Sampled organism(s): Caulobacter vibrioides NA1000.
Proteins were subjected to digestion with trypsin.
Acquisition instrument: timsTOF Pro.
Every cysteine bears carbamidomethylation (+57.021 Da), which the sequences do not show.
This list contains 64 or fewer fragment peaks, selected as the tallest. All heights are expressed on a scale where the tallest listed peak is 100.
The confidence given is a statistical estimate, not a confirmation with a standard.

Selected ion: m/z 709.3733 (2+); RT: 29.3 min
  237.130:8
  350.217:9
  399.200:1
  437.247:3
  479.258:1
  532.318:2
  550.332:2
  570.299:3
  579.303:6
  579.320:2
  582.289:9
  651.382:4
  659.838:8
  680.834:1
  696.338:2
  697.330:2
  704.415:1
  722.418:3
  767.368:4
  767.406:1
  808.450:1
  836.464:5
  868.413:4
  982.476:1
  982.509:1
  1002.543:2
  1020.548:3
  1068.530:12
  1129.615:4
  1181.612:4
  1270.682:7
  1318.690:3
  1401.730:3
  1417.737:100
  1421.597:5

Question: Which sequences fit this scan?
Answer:
1. VHLSLTANPSHLE | 0.99

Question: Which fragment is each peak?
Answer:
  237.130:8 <b2>
  350.217:9 <b3>
  399.200:1 <?>
  437.247:3 <b4>
  479.258:1 <?>
  532.318:2 <b5-H2O>
  550.332:2 <b5>
  570.299:3 <b11-H2O^2>
  579.303:6 <b11^2>
  579.320:2 <?>
  582.289:9 <y5>
  651.382:4 <b6>
  659.838:8 <y12^2>
  680.834:1 <?>
  696.338:2 <y6>
  697.330:2 <?>
  704.415:1 <b7-H2O>
  722.418:3 <b7>
  767.368:4 <y7>
  767.406:1 <?>
  808.450:1 <?>
  836.464:5 <b8>
  868.413:4 <y8>
  982.476:1 <?>
  982.509:1 <?>
  1002.543:2 <b10-H2O>
  1020.548:3 <b10>
  1068.530:12 <y10>
  1129.615:4 <?>
  1181.612:4 <y11>
  1270.682:7 <b12>
  1318.690:3 <y12>
  1401.730:3 <?>
  1417.737:100 <precursor>
  1421.597:5 <?>